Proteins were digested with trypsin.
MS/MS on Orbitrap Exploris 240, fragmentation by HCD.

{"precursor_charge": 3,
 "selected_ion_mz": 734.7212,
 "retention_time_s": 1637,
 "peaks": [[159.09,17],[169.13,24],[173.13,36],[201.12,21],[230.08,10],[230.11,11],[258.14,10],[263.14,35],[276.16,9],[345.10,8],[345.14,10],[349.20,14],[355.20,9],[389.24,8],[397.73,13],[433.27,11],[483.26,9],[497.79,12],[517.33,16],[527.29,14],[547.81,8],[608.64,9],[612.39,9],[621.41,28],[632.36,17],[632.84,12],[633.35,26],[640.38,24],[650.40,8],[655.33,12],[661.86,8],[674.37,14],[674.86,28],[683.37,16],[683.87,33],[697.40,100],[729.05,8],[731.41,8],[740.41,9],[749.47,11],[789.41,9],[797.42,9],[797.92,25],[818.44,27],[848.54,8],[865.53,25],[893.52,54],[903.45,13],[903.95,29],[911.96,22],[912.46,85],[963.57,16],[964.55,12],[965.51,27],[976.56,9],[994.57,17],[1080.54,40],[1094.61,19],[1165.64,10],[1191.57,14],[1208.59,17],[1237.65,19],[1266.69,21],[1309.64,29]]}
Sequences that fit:
1. LREQLGPVTQDFWDKLEK (confidence 99%)
Elemental formula: C100H156N26O30
Precursor error: -2.9 ppm
Explained intensity: 47%
Neutral mass: 2201.142 Da
Residues the ladder does not order: L1-Q4, E17-K18
Peak assignments: 159.09 imm W, 230.11 internal TQ, 258.14 y2-H2O, 276.16 y2, 345.14 internal TQD, 349.20 b6++, 355.20 internal GPVT, 389.24 y3, 397.73 b7++, 483.26 y7++, 497.79 b9++, 517.33 y4, 527.29 b4, 632.36 y5, 640.38 b5, 655.33 y10++, 697.40 b6, 729.05 p-NH3+++, 818.44 y6, 865.53 a8, 893.52 b8, 965.51 y7, 976.56 b9-H2O, 994.57 b9, 1080.54 y8, 1191.57 y9-NH3, 1208.59 y9, 1237.65 b11, 1309.64 y10
Likely co-fragmented peptide: TVTAMDVVYALKR (2+, m/z 733.90): 201.12 b2, 650.40 y5, 749.47 y6, 848.54 y7, 963.57 y8, 1094.61 y9, 1165.64 y10, 1266.69 y11